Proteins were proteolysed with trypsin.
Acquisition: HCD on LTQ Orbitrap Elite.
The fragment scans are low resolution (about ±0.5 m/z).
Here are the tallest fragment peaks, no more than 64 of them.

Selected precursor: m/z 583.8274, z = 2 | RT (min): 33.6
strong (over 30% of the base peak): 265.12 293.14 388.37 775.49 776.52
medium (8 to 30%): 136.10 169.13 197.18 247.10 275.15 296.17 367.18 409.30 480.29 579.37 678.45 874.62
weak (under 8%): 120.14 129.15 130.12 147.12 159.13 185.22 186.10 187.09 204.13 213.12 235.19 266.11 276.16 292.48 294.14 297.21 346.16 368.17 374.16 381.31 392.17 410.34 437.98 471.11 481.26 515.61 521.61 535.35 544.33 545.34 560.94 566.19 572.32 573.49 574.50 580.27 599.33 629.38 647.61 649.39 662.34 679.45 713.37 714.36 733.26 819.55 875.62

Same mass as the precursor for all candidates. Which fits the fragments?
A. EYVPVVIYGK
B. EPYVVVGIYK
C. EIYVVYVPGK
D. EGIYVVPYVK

Option A.

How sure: near certain, 99%
Fragment matches:
- y_1 +K, 147.12
- y_2 +G, 204.13
- y_3 +Y, 367.18
- y_4 +I, 480.29
- y_5 +V, 579.37
- y_6 +V, 678.45
- y_7 +P, 775.49
- y_7^2+, 388.37
- y_8 +V, 874.62
- b_2 +EY, 293.14
- b_3 +V, 392.17
- y_1-H2O, 129.15
- y_1-NH3, 130.12
- y_2-H2O, 186.10
- b_2-H2O, 275.15
- b_3-H2O, 374.16
- a_2, 265.12
- Imm-Y, 136.10
- y_3 isotope, 368.17
- y_4 isotope, 481.26
- y_5 isotope, 580.27
- y_6 isotope, 679.45
- y_7 isotope, 776.52
- y_8 isotope, 875.62